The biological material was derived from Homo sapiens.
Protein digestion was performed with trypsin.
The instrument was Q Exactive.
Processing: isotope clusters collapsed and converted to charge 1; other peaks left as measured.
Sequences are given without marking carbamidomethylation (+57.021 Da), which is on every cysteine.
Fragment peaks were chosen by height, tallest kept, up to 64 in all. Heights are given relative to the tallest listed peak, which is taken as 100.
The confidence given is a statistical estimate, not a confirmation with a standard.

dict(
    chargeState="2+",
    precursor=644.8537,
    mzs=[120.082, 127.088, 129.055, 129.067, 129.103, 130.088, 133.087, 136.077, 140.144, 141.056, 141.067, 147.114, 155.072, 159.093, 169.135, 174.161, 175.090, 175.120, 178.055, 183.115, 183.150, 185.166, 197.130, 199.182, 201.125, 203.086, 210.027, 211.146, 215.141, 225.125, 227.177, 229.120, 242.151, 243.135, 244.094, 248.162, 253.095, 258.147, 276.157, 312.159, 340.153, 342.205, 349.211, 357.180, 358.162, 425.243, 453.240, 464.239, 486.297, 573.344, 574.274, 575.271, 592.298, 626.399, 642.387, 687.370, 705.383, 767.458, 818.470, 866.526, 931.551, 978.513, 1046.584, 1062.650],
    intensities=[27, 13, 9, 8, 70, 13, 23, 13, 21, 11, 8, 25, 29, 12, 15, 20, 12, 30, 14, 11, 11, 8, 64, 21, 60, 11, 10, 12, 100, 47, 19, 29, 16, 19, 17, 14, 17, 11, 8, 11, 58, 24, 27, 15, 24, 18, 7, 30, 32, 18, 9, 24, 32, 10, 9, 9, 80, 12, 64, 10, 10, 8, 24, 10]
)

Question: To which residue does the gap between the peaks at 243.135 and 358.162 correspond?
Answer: The two peaks differ by 115.027; this matches aspartate (D), residue mass 115.027.

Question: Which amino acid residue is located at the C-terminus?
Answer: Lysine, K.

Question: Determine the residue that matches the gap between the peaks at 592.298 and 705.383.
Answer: The residue mass of leucine or isoleucine (L/I) is 113.084, which matches the gap of 113.085.

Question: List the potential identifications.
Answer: ELDILLQDTTK (0.99)

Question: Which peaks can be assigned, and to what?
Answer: 215.141 is a2 | 705.383 is y6 | 129.103 is y1-H2O | 818.470 is y7 | 201.125 is internal LD-CO | 340.153 is b3-H2O | 225.125 is b2-H2O | 592.298 is y5 | 464.239 is y4 | 229.120 is internal LD | 349.211 is y3 | 147.114 is y1 | 575.271 is y5-NH3 | 1046.584 is y9 | 342.205 is internal LDI | 358.162 is b3 | 199.182 is internal IL-CO | 227.177 is internal IL | 243.135 is b2 | 244.094 is internal QD | 242.151 is internal LQ | 357.180 is internal LQD | 248.162 is y2 | 130.088 is y1-NH3 | 931.551 is y8 | 687.370 is y6-H2O | 453.240 is b4-H2O

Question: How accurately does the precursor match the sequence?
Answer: With a calculated m/z of 644.8534, the error comes to +0.5 ppm.

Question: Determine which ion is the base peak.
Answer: The ion a2 accounts for m/z 215.141: the first 2 residues (EL), charge 1+, minus CO.